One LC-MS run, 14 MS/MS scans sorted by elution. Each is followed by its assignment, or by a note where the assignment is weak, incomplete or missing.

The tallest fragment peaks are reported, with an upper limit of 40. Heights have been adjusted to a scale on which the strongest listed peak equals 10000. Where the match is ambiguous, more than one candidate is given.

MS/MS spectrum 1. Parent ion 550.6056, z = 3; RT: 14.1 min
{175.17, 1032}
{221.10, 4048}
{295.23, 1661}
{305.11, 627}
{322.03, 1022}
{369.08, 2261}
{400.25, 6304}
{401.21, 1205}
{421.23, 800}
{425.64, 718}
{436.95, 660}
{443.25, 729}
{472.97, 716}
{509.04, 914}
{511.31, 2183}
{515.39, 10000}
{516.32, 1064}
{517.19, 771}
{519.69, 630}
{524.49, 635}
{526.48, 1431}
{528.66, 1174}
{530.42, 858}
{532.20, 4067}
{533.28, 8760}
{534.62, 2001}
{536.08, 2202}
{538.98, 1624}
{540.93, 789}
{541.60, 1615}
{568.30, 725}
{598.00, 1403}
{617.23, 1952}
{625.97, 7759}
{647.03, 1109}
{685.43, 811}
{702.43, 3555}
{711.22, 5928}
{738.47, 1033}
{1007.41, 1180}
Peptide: TQQH(cam)YYEKDPKR (45%); TQQHYYE(cam)KDPKR (20%); something else (35%)
Same sequence; the site is what is uncertain.
Identified fragments, assuming the first: 175.17 [y(1)+] | 400.25 [y(3)+] | 515.39 [y(4)+] | 647.03 [y(9)++] | 711.22 [y(10)++] | 1007.41 [b(7)+] | 568.30 [b(8)++] | 625.97 [b(9)++] | 738.47 [b(11)++] | 540.93 [y(8)-H2O++] | 401.21 [y(3)+ iso1] | 516.32 [y(4)+ iso1]

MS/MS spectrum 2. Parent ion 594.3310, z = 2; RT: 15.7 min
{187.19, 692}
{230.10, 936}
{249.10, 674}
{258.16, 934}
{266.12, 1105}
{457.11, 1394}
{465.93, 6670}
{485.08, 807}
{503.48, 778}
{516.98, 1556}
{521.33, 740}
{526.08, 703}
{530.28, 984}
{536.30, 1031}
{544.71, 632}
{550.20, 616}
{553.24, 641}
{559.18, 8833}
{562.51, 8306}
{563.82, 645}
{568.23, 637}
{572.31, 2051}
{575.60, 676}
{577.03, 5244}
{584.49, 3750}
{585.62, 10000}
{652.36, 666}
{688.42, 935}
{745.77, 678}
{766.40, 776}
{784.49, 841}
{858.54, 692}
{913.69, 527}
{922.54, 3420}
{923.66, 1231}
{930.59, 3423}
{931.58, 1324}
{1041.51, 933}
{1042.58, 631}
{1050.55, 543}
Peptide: AWGGKK(cam)ENLK (60%); AWGGK(cam)KENLK (5%); AWGGKKE(cam)NLK (5%); something else (30%)
Same sequence; the site is what is uncertain.
Identified fragments, assuming the first: 503.48 [y(4)+] | 688.42 [y(5)+] | 930.59 [y(8)+] | 465.93 [y(8)++] | 559.18 [y(9)++] | 258.16 [b(2)+] | 1041.51 [b(9)+] | 521.33 [b(9)++] | 230.10 [a(2)+] | 585.62 [precursor-H2O++] | 931.58 [y(8)+ iso1] | 1042.58 [b(9)+ iso1]

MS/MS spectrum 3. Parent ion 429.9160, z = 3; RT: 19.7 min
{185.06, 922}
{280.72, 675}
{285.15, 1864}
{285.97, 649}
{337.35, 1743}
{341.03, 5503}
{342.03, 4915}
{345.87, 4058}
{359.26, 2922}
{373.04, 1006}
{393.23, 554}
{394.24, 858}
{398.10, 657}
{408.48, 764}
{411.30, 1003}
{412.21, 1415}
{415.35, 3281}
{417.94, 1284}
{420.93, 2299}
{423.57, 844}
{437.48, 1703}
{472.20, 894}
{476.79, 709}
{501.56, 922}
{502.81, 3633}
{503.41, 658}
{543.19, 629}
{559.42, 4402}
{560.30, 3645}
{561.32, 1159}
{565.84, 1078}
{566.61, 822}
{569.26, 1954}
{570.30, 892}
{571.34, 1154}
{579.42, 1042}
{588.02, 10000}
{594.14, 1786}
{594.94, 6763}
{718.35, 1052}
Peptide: IGIMPGH(cam)IHKK (55%); IGIM(cam)PGHIHKK (5%); something else (40%)
Same sequence; the site is what is uncertain.
Identified fragments, assuming the first: 412.21 [y(3)+] | 437.48 [y(7)++] | 502.81 [y(8)++] | 559.42 [y(9)++] | 588.02 [y(10)++] | 415.35 [b(4)+] | 569.26 [b(6)+] | 285.15 [b(6)++] | 571.34 [b(10)++] | 394.24 [y(3)-H2O+] | 570.30 [b(6)+ iso1]

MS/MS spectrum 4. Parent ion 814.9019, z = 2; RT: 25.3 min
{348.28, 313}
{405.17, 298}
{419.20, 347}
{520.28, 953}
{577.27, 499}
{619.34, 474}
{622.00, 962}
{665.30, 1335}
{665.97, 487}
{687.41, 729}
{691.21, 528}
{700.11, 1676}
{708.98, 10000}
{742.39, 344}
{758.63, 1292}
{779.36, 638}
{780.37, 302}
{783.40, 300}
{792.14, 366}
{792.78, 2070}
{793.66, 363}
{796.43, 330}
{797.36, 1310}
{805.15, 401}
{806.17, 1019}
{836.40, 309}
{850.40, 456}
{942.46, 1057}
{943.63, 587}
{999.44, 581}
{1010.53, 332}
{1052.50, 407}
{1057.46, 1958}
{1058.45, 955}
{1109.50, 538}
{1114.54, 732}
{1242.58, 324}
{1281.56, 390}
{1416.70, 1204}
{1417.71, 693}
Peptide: IVSSK(cam)DYC(cam)VTANSK (55%); IVSSKD(cam)YC(cam)VTANSK (20%); something else (25%)
Same sequence; the site is what is uncertain.
Identified fragments, assuming the first: 348.28 [y(3)+] | 419.20 [y(4)+] | 520.28 [y(5)+] | 619.34 [y(6)+] | 779.36 [y(7)+] | 942.46 [y(8)+] | 1057.46 [y(9)+] | 1242.58 [y(10)+] | 622.00 [y(10)++] | 665.30 [y(11)++] | 1416.70 [y(12)+] | 708.98 [y(12)++] | 758.63 [y(13)++] | 687.41 [b(6)+] | 850.40 [b(7)+] | 1010.53 [b(8)+] | 1109.50 [b(9)+] | 1281.56 [b(11)+] | 700.11 [y(12)-H2O++] | 806.17 [precursor-H2O++] | 780.37 [y(7)+ iso1] | 943.63 [y(8)+ iso1] | 1058.45 [y(9)+ iso1] | 1417.71 [y(12)+ iso1]

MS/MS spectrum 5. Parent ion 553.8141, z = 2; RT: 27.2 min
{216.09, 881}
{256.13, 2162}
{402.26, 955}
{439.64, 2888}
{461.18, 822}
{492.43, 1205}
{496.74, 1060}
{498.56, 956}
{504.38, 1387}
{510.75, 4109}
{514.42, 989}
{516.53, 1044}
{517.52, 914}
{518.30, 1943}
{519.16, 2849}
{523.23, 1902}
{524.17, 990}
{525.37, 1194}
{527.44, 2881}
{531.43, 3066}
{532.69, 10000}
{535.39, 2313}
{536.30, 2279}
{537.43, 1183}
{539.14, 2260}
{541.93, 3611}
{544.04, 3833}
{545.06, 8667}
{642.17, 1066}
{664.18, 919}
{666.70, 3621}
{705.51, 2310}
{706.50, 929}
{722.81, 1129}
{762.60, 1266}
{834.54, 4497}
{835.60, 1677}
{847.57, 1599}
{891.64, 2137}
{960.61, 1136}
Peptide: unknown

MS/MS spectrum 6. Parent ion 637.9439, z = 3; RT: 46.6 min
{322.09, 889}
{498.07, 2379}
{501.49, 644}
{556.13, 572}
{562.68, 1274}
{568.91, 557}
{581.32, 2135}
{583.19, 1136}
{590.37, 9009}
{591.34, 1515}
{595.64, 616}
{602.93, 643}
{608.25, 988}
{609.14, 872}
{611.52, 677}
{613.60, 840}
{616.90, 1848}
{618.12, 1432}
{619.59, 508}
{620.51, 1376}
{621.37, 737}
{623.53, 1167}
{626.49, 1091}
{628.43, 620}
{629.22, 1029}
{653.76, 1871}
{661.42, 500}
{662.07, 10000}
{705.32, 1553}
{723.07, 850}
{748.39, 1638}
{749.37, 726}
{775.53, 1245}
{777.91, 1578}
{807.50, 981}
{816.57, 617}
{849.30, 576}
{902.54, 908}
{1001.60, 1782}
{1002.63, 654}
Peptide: no reliable match

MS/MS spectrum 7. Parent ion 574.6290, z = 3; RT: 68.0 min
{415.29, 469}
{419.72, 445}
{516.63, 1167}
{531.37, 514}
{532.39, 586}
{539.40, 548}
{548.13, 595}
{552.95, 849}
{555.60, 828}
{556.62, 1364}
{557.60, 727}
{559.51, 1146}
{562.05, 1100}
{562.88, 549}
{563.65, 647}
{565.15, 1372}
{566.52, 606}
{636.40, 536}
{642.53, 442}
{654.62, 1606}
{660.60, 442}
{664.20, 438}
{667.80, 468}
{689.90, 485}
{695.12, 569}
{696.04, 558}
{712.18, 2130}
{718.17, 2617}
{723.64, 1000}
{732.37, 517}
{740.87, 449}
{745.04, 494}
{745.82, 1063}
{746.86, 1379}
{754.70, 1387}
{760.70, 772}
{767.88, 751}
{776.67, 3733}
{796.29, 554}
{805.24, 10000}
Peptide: IGEDYISD(cam)LDQLRK (20%); IGEDYISDLD(cam)QLRK (10%); something else (70%)
Same sequence; the site is what is uncertain.
Identified fragments, assuming the first: 516.63 [y(8)++] | 654.62 [y(10)++] | 712.18 [y(11)++] | 776.67 [y(12)++] | 805.24 [y(13)++] | 415.29 [b(4)+]

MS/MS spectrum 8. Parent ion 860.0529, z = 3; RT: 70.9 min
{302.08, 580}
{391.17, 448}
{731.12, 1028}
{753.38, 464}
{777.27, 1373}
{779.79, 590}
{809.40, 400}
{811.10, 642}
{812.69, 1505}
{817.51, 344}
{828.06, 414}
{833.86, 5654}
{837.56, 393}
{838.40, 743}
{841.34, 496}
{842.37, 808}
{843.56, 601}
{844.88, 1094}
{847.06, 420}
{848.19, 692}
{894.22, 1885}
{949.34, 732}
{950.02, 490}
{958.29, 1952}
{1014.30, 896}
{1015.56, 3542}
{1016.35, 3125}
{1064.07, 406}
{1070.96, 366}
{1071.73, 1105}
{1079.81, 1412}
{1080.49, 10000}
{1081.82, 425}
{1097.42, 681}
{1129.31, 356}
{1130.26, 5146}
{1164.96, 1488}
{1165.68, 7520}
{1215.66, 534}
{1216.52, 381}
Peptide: FTAVEDQYYC(cam)VDC(cam)YK(cm)NFVAK (35%); something else (65%)
Identified fragments: 731.12 [y(11)++] | 812.69 [y(12)++] | 894.22 [y(13)++] | 958.29 [y(14)++] | 1015.56 [y(15)++] | 1080.49 [y(16)++] | 1130.26 [y(17)++] | 1165.68 [y(18)++] | 811.10 [y(19)+++] | 1071.73 [y(16)-H2O++] | 302.08 [b(3)-H2O+] | 817.51 [b(13)-H2O++]

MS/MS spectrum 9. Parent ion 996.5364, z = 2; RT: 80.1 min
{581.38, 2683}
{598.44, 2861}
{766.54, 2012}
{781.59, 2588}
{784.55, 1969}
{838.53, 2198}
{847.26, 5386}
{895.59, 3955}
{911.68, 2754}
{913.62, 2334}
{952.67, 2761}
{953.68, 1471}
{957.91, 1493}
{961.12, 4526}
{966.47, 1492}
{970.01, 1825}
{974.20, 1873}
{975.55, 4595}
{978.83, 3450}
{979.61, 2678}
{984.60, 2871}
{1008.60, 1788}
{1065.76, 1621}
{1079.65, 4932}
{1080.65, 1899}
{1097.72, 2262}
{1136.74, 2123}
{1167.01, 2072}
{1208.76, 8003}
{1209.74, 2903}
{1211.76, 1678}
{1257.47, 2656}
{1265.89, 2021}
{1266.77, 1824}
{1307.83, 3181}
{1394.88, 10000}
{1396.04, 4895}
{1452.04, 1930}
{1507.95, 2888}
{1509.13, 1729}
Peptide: AVEK(cam)LSVEALNSLTGEFK (65%); AVE(cam)KLSVEALNSLTGEFK (5%); something else (30%)
Same sequence; the site is what is uncertain.
Identified fragments, assuming the first: 581.38 [y(5)+] | 781.59 [y(7)+] | 895.59 [y(8)+] | 1008.60 [y(9)+] | 1079.65 [y(10)+] | 1208.76 [y(11)+] | 1307.83 [y(12)+] | 1394.88 [y(13)+] | 1507.95 [y(14)+] | 847.26 [y(15)++] | 911.68 [y(16)++] | 961.12 [y(17)++] | 598.44 [b(5)+] | 784.55 [b(7)+] | 913.62 [b(8)+] | 984.60 [b(9)+] | 1097.72 [b(10)+] | 1211.76 [b(11)+] | 766.54 [b(7)-H2O+] | 1080.65 [y(10)+ iso1] | 1209.74 [y(11)+ iso1] | 1396.04 [y(13)+ iso1] | 1509.13 [y(14)+ iso1]

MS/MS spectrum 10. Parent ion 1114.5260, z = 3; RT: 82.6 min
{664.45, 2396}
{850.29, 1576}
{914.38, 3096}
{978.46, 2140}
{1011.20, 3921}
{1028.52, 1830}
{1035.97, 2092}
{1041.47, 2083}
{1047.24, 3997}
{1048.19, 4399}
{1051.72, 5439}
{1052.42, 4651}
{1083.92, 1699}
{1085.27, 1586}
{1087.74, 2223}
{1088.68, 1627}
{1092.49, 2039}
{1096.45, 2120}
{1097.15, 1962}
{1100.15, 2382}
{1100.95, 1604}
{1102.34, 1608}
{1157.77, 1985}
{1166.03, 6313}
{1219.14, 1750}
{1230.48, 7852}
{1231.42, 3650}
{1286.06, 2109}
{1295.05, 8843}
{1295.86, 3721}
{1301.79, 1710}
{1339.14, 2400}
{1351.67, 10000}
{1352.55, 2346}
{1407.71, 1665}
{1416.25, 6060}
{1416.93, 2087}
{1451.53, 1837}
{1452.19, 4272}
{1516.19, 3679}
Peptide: FYEAELEELDFQGATEESRQHIN(deam)TWVAK (40%); FYEAELEELDFQGATEESRQ(deam)HINTWVAK (30%); FYEAELEELDFQGATEESR(cit)QHINTWVAK (5%); FYEAELEELDFQ(deam)GATEESRQHINTWVAK (5%); something else (20%)
Same sequence; the site is what is uncertain.
Identified fragments, assuming the first: 850.29 [y(14)++] | 914.38 [y(16)++] | 978.46 [y(17)++] | 1051.72 [y(18)++] | 1166.03 [y(20)++] | 1230.48 [y(21)++] | 1295.05 [y(22)++] | 1351.67 [y(23)++] | 1416.25 [y(24)++] | 1452.19 [y(25)++] | 1516.19 [y(26)++] | 1035.97 [b(18)-H2O++] | 1096.45 [a(9)+] | 1011.20 [y(26)+++ or b(8)+]

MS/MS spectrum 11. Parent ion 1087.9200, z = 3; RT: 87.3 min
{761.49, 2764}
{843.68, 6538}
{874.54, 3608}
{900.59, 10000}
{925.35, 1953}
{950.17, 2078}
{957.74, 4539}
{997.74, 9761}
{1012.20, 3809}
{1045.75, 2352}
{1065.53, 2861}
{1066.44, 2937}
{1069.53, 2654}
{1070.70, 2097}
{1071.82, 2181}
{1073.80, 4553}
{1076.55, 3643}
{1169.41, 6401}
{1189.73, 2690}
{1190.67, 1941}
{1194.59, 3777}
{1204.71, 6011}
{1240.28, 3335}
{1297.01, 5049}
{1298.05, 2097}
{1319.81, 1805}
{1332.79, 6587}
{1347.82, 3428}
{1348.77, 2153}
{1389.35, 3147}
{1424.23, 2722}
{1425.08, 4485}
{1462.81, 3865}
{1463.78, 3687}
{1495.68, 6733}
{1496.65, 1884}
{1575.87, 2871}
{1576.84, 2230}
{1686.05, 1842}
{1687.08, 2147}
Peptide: unassigned

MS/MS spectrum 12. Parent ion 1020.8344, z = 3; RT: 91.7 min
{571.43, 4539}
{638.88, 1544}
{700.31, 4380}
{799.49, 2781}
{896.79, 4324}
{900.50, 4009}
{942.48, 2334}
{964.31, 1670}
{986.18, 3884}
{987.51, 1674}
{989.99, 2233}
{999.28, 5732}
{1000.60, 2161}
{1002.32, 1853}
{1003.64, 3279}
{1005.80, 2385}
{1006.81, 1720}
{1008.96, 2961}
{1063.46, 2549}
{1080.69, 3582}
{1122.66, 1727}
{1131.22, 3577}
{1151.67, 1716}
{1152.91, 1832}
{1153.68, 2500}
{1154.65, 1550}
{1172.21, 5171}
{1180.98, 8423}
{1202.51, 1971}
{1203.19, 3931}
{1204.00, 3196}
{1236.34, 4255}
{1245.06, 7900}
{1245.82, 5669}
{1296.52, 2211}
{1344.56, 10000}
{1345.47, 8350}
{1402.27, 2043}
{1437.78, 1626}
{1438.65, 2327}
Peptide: TASGVTQLADIYEKYQDLYTVEPNNAR with an M+1 precursor (75%); TASGVTQLADIYEKYQ(deam)DLYTVEPNNAR (5%); something else (20%)
Identified fragments, assuming the first: 571.43 [y(5)+] | 700.31 [y(6)+] | 799.49 [y(7)+] | 900.50 [y(8)+] | 1063.46 [y(9)+] | 1002.32 [y(16)++] | 1151.67 [y(19)++] | 942.48 [b(17)++] | 999.28 [b(18)++] | 1080.69 [b(19)++] | 1131.22 [b(20)++] | 1180.98 [b(21)++] | 1245.06 [b(22)++] | 1202.51 [b(12)-H2O+] | 989.99 [b(18)-H2O++] | 1236.34 [b(22)-H2O++]

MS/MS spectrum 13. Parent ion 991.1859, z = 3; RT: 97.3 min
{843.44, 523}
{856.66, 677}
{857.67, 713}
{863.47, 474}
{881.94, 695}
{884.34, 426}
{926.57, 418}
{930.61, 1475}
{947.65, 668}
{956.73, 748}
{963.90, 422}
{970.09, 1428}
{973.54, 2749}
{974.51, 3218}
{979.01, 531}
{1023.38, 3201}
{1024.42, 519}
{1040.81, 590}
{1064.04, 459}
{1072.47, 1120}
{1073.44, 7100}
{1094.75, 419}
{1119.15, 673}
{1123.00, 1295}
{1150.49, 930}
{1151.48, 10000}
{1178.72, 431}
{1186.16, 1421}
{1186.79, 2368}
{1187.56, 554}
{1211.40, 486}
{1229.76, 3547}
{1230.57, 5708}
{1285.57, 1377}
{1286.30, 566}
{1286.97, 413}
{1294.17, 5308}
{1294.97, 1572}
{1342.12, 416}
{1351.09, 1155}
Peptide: ISALQSAGVVVSM(ox)SPAQ(deam)LGTTIYKEFEK (45%); ISALQSAGVVVSM(ox)SPAQLGTTIYKEFEK with an M+1 precursor (15%); ISALQ(deam)SAGVVVSM(ox)SPAQLGTTIYKEFEK (15%); something else (25%)
Identified fragments, assuming the first: 843.44 [y(6)+] | 930.61 [y(16)++] | 1023.38 [y(18)++] | 1073.44 [y(19)++] | 1123.00 [y(20)++] | 1151.48 [y(21)++] | 1186.79 [y(22)++] | 1230.57 [y(23)++] | 1294.17 [y(24)++] | 1351.09 [y(25)++] | 926.57 [b(10)+]

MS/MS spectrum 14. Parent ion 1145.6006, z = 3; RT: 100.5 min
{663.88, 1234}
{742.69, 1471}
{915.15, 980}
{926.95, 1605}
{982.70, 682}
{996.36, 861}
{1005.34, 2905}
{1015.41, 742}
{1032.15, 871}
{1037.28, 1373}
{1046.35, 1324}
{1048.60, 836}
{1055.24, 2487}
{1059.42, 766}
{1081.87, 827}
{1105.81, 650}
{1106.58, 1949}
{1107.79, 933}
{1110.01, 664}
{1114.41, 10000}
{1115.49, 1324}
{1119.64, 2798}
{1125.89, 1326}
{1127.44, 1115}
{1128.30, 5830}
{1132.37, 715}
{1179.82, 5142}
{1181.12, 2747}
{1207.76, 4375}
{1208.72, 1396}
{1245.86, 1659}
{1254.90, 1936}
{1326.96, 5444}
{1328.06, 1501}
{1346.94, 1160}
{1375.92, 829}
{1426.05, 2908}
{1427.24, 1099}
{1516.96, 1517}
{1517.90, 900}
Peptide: SVTLEDGRTFTPGQGNNAYVFPGVALGVIAGGIR with an M+1 precursor (30%); SVTLEDGRTFTPGQGNN(deam)AYVFPGVALGVIAGGIR (20%); SVTLEDGRTFTPGQGN(deam)NAYVFPGVALGVIAGGIR (20%); SVTLEDGRTFTPGQ(deam)GNNAYVFPGVALGVIAGGIR (10%); something else (20%)
Identified fragments, assuming the first: 742.69 [y(8)+] | 926.95 [y(10)+] | 1179.82 [y(13)+] | 1326.96 [y(14)+] | 1426.05 [y(15)+] | 1037.28 [y(21)++] | 1114.41 [y(23)++] | 1106.58 [b(10)+] | 1207.76 [b(11)+] | 1005.34 [b(19)++] | 1128.30 [b(21)++] | 1254.90 [b(24)++] | 1346.94 [b(26)++] | 1516.96 [b(30)++] | 996.36 [b(19)-H2O++] | 1245.86 [b(24)-H2O++] | 1208.72 [b(11)+ iso1] | 1328.06 [y(14)+ iso1] | 1427.24 [y(15)+ iso1]

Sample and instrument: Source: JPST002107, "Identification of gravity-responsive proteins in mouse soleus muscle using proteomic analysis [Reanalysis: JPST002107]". organism=Mus musculus. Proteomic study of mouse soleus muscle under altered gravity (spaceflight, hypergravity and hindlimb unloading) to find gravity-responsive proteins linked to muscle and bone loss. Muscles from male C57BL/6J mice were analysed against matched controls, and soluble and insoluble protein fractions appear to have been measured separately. The protease here was trypsin. Mass spectrometer LTQ Orbitrap Elite, fragmentation CID. Expect fragment mass errors of up to 0.5 m/z.